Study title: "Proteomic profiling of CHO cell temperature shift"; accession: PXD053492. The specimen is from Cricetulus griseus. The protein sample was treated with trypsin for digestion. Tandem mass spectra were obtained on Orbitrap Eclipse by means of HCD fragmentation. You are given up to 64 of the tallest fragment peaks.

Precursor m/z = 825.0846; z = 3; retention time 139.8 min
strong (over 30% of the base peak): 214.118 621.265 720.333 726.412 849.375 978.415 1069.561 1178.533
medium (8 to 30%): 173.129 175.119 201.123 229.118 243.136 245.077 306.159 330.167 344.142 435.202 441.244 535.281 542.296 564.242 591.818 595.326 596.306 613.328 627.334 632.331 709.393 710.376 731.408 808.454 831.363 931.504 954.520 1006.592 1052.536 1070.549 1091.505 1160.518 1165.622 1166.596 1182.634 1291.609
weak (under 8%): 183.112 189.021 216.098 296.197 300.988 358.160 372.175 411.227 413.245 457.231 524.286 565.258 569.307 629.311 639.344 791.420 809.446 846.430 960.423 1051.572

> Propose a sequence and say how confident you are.
VNINTALVEDIISLEEVGEEMR - firm, 99%

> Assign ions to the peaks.
173.129 = int IS-CO, 175.119 = y1+, 183.112 = int IS-H2O, 201.123 = int IS, 214.118 = b2+, 216.098 = int NT, 229.118 = int VE, 243.136 = int LE, 245.077 = int ED, 306.159 = y2+, 330.167 = int SLE, 344.142 = int VED, 358.160 = int EDI, 372.175 = int LEE, 435.202 = y3+, 441.244 = b4+, 457.231 = int LVED, 524.286 = b5-H2O+, 542.296 = b5+, 564.242 = y4+, 595.326 = b6-H2O+, 596.306 = b6-NH3+, 613.328 = b6+, 621.265 = y5+, 709.393 = b7-NH3+, 720.333 = y6+, 726.412 = b7+, 808.454 = b8-NH3+, 831.363 = y7-H2O+, 849.375 = y7+, 954.520 = b9+, 978.415 = y8+, 1052.536 = b10-NH3+, 1069.561 = b10+, 1091.505 = y9+, 1160.518 = y10-H2O+, 1165.622 = b11-NH3+, 1178.533 = y10+, 1182.634 = b11+, 1291.609 = y11+

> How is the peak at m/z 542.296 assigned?
Assignment for m/z 542.296: b5+, i.e. the first 5 residues (VNINT), charge 1+.

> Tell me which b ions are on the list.
b2, b4, b5, b6, b7, b9, b10 and b11.

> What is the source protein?
Ribosome-recycling factor, mitochondrial (Mrrf, A0A9J7GAW3), residues 72 to 93; number of other genes with the same peptide: 2.